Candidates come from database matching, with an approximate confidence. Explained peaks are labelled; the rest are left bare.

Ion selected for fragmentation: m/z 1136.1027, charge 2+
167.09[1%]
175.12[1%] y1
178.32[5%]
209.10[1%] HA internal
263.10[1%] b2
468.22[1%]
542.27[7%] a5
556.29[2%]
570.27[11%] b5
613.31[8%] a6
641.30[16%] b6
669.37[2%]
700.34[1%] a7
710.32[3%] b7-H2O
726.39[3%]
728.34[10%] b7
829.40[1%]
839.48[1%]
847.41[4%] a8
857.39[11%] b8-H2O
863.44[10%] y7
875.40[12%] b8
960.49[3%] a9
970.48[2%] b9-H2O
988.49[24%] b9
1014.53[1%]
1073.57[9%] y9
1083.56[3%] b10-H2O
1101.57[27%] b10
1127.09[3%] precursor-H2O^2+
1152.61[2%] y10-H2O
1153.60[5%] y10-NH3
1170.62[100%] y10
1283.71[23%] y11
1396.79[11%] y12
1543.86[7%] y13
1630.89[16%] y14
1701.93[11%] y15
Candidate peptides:
* DFLGHASFILPPLPNTQFTR | 99%
Backbone bonds with an ion: 10 of 19
Neutral mass: 2270.191 Da
Residues whose order the peaks leave open: D1-F2, L3-H5, P12-L13, P14-T19

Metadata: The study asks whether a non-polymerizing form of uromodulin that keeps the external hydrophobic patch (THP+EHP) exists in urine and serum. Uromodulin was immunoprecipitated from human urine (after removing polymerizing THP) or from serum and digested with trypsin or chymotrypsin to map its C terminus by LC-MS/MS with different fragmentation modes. Experimental condition: organism: Homo sapiens; method: Orbitrap Fusion Lumos, trypsin digest, EThcD. Peptides were generated by digestion with trypsin. The data were collected using HCD fragmentation.